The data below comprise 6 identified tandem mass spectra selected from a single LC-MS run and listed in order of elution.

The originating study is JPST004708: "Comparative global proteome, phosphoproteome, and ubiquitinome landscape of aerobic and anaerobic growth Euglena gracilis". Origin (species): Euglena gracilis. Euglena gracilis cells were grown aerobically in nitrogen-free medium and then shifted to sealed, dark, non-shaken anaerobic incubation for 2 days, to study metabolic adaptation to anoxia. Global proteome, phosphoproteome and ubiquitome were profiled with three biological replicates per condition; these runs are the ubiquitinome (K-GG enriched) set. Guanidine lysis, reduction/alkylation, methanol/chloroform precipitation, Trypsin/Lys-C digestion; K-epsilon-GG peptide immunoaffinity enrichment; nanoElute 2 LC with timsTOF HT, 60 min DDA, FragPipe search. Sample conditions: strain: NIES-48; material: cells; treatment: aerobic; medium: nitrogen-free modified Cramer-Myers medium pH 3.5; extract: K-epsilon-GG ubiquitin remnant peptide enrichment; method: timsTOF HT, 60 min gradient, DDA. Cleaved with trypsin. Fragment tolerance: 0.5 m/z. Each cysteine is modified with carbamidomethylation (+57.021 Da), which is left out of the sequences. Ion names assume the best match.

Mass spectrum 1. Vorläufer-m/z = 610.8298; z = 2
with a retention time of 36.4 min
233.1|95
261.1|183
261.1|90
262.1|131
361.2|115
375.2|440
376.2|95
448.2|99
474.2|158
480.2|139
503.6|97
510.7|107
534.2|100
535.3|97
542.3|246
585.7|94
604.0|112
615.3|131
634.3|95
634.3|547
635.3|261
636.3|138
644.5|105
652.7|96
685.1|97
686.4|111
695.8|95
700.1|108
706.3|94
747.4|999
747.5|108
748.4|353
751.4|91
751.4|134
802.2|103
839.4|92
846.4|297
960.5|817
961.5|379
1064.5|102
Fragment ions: 262.1 y_2 +DK | 361.2 y_3 +V | 448.2 y_4 +S | 634.3 y_6 +GE | 747.4 y_7 +L | 846.4 y_8 +V | 960.5 y_9 +N | 261.1 b_2 +IF | 375.2 b_3 +N | 474.2 b_4 +V | 644.5 b_6 +LG | 233.1 a_2 | 376.2 b_3+i | 635.3 y_6+i | 961.5 y_9+i
First choice: IFNVLGESVDK
Estimated probability: 99%
Share of listed intensity explained: 61% | Bonds covered: 8 of 10 | Precursor neutral mass: 1219.645 Da

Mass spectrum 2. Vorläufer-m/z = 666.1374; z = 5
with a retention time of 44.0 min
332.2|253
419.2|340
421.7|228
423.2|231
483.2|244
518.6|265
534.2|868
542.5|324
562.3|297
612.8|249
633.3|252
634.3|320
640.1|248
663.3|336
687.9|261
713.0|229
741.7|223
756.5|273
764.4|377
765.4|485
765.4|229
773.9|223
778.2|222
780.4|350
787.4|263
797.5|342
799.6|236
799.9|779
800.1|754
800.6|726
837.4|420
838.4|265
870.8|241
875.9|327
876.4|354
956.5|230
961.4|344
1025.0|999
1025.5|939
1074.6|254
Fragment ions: 419.2 y_3 +LMR | 534.2 y_4 +D | 633.3 y_5 +V | 780.4 y_6 +F | 837.4 y_7 +G | 876.4 y_15^2 | 1025.5 y_18^2 +GKL | 1074.6 y_19^2 +V | 838.4 y_7+i
First choice: MSGGDHLHSGTVVGKLEGEREVTLGFVDLMR
Estimated probability: 90%
Share of listed intensity explained: 27% | Bonds covered: 8 of 30 | Precursor neutral mass: 3325.651 Da

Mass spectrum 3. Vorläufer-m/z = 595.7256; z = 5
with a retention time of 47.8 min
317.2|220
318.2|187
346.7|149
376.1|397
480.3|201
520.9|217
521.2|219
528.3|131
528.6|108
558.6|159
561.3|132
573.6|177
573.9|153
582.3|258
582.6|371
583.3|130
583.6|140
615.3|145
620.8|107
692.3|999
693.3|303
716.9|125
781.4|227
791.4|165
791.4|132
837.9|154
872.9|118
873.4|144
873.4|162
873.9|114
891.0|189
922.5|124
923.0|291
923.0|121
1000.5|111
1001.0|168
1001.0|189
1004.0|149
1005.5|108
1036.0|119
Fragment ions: 317.2 y_3 +LGK | 480.3 y_4 +Y | 692.3 y_6 +PD | 346.7 y_6^2 | 791.4 y_7 +V | 837.9 b_14^2 | 872.9 b_15^2 +A | 582.6 b_15^3 | 923.0 b_16^2 +V | 1001.0 b_18^2 +VG | 1036.0 b_19^2 +A | 615.3 b_10^2 or b_16^3 | 781.4 y_15^2 or b_13^2 | 693.3 y_6+i
First choice: M(ox)RIAEVYHGRLAM(ox)LAVVGALVPDYLGK
Estimated probability: 90%
Share of listed intensity explained: 47% | Bonds covered: 9 of 26 | Precursor neutral mass: 2973.592 Da

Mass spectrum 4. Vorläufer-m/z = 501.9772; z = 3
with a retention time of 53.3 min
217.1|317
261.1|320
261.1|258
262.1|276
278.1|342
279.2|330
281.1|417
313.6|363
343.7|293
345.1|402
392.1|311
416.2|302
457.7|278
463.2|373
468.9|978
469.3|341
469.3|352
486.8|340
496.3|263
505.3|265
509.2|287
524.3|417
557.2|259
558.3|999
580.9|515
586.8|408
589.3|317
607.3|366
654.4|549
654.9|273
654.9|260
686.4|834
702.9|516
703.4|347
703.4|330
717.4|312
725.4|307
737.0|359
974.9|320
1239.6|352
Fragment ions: 558.3 y_5 | 686.4 y_6 +K | 343.7 y_6^2 | 524.3 y_9^2 +FTI | 580.9 y_10^2 +L | 654.4 y_11^2 +F | 702.9 y_12^2 +P | 469.3 y_12^3 | 496.3 precursor-H2O^3
First choice: VPFLFTIKNLLAK
Estimated probability: 99%
Share of listed intensity explained: 31% | Bonds covered: 6 of 12 | Precursor neutral mass: 1502.910 Da

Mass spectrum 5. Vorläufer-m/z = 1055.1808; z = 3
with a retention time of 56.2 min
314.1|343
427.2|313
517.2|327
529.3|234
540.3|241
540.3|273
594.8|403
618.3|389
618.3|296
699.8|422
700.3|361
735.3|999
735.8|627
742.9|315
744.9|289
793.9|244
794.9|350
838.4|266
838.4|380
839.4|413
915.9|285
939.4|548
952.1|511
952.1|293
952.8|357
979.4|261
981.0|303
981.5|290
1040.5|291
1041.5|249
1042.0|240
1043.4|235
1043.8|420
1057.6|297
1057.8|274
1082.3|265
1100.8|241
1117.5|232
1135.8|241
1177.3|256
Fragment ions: 517.2 y_5 | 618.3 y_6 +T | 838.4 y_8 +GY | 939.4 y_9 +T | 1040.5 y_10 +T | 839.4 y_15^2 | 1117.5 y_22^2 | 314.1 b_3 +NQA | 427.2 b_4 +L | 540.3 b_5 +I | 744.9 b_15^2 | 793.9 b_16^2 +V | 981.0 b_19^2 +LNF | 735.3 b_15-H2O^2
First choice: NQALIQM(ox)DSVAAASAVLNFYTTGYTEVGGR
Estimated probability: 90%
Share of listed intensity explained: 39% | Bonds covered: 12 of 29 | Precursor neutral mass: 3162.521 Da

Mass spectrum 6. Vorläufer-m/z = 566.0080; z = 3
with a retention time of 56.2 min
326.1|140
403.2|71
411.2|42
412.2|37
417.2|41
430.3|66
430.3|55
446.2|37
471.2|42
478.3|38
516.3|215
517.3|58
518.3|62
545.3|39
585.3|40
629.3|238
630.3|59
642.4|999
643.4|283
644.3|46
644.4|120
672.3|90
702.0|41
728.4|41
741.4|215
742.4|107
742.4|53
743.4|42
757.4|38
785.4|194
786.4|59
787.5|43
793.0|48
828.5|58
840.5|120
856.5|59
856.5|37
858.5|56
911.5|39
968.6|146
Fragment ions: 430.3 y_4 | 545.3 y_5 +D | 642.4 y_6 +P | 741.4 y_7 +V | 840.5 y_8 +V | 911.5 y_9 +A | 968.6 y_10 +G | 516.3 b_5 | 629.3 b_6 +I | 728.4 b_7 +V | 785.4 b_8 +G | 856.5 b_9 +A | 478.3 b_10^2 +V | 417.2 a_4 | 517.3 b_5+i | 630.3 b_6+i | 643.4 y_6+i | 742.4 y_7+i | 786.4 b_8+i
First choice: LAM(ox)LAIVGAVVPDILGK
Estimated probability: 99%
Share of listed intensity explained: 72% | Bonds covered: 9 of 16 | Precursor neutral mass: 1695.002 Da